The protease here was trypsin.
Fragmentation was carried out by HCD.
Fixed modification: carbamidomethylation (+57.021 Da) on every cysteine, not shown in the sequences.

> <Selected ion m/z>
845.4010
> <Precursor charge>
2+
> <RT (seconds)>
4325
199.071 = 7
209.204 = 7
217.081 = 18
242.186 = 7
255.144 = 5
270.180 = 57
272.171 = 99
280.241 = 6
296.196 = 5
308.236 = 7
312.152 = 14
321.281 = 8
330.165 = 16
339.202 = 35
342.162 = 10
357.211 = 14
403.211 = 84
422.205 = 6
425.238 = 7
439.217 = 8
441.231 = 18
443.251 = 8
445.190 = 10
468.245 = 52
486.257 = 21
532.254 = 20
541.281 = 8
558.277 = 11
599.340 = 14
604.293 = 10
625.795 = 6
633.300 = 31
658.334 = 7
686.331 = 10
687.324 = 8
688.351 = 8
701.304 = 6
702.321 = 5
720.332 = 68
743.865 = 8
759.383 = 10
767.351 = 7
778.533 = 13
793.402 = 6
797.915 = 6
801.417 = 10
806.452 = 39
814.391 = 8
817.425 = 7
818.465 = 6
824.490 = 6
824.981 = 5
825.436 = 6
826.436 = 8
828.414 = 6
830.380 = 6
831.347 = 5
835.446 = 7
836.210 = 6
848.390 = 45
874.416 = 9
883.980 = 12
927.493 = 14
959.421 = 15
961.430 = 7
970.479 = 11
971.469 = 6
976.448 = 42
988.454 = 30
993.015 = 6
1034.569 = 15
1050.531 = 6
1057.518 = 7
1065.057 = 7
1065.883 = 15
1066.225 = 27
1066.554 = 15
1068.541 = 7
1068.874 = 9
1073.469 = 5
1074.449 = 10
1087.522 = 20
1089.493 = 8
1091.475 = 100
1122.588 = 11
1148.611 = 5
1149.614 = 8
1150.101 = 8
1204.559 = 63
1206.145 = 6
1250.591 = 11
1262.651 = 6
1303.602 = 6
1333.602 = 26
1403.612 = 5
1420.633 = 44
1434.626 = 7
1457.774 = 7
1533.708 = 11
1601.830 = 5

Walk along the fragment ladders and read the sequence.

Since the precursor at m/z 845.4010 has charge 2+, its neutral mass is 1688.787 Da.

From the C-terminus, the y series, with water plus one proton (19.018) as its origin:
y2 272.171: +253.153 = a gap consistent with P + R
y3 403.211: +131.040 = M
y4 532.254: +129.043 = E
y5 633.300: +101.046 = T
y6 720.332: +87.032 = S
y7 848.390: +128.058 = Q
y8 976.448: +128.058 = Q
y9 1091.475: +115.027 = D
y10 1204.559: +113.084 = L/I
y11 1333.602: +129.043 = E
y12 1420.633: +87.031 = S
y13 1533.708: +113.075 = L/I
Delta (MH+ - last y): 156.09 = a gap consistent with R, or G + V

b series, reading in from the N-terminus, initial value a proton (1.007):
b2 270.180: +269.173 = a gap consistent with L/I + R
b3 357.211: +87.031 = S
b4 486.257: +129.046 = E
b5 599.340: +113.083 = L/I
b? 970.479: +371.139 = unidentified residues
b? 1057.518: +87.039 = S

Result: <156.09>LSELDQQSTEM<253.153>, incomplete where a mass is shown. Each L may be isoleucine.

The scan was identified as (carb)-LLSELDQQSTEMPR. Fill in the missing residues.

156.09 Da is (carb)-L, whose residues add up to 156.090.
253.153 Da is PR, whose residues add up to 253.154.
Calculated mass 1688.804 Da; observed 1688.787 Da.

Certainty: 90%
Peak annotations:
y2 272.171
y3 403.211
y4 532.254
y5 633.300
y6 720.332
y7 848.390
y8 976.448
y9 1091.475
y10 1204.559
y11 1333.602
y12 1420.633
y13 1533.708
b2 270.180
b3 357.211
b4 486.257
b5 599.340
b8 970.479
b9 1057.518
y2-NH3 255.144
y6-H2O 702.321
y7-H2O 830.380
y8-NH3 959.421
y9-H2O 1073.469
y9-NH3 1074.449
y12-NH3 1403.612
b3-H2O 339.202
b4-H2O 468.245
a2 242.186
SE-H2O internal 199.071
SE internal 217.081
LSE-H2O internal 312.152
LSE internal 330.165
LSEL internal 443.251
SELD internal 445.190